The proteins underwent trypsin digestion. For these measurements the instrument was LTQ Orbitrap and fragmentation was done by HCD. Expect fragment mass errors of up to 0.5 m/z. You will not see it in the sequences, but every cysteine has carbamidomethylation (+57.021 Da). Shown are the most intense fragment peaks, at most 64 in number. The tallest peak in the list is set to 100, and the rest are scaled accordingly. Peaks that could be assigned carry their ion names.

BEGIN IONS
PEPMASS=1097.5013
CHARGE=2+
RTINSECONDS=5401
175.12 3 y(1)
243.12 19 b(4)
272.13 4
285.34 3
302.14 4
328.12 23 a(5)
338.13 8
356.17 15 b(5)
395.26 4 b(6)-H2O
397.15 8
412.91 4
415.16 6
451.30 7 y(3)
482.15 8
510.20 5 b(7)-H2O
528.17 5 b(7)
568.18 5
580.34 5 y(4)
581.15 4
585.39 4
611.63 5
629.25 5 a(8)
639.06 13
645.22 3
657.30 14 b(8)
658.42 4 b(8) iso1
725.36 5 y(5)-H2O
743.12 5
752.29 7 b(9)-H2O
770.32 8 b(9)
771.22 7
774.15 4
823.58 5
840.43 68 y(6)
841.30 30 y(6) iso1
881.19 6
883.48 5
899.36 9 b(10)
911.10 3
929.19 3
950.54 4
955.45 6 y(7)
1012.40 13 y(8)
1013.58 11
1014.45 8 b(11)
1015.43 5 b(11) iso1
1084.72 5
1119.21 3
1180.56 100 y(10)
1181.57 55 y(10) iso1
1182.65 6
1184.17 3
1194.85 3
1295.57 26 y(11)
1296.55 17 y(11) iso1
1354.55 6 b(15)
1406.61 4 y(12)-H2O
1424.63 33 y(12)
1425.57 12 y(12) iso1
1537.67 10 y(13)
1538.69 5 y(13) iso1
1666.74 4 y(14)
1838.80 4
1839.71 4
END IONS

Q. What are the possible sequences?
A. AGGGIGDEIEDPAGDPYELYR (almost certain)